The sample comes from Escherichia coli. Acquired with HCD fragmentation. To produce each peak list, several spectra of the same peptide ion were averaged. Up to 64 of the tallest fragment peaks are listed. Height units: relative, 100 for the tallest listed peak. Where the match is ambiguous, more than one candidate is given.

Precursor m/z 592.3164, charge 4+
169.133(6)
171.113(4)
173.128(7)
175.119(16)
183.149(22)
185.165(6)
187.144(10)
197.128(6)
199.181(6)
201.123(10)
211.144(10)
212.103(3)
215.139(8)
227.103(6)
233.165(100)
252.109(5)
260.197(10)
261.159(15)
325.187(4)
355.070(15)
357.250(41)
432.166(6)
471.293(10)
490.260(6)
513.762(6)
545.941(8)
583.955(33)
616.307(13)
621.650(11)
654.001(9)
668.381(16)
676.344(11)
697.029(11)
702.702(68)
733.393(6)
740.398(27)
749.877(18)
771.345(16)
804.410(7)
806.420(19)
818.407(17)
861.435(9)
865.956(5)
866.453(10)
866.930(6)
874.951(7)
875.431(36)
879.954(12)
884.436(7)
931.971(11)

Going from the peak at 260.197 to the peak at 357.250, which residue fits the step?
The residue matching the gap of 97.053 is proline (P), residue mass 97.053.

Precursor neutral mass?
A neutral mass of 2365.236 Da follows from (m/z − 1.00728) × 4.

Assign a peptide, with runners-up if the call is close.
FIC[Carbamidomethyl]DRPLEVRPVEFHNPLK
Confidence: firm, 99%

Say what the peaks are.
int PV-CO 169.133, int PL-CO 183.149, int PV 197.128, int PL 211.144, int NP 212.103, a(2) 233.165, int HN 252.109, y(2) 260.197, b(2) 261.159, int NPL 325.187, y(3) 357.250, int C[Carbamidomethyl]DR 432.166, y(4) 471.293, y(11)²⁺ 668.381, y(17)³⁺ 702.702, y(18)³⁺ 740.398, b(13)²⁺ 806.420, y(7)-H2O 866.453, b(14)²⁺ 879.954

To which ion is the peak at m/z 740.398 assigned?
m/z 740.398 is y(18)³⁺: the last 18 residues (ICDRPLEVRPVEFHNPLK), charge 3+.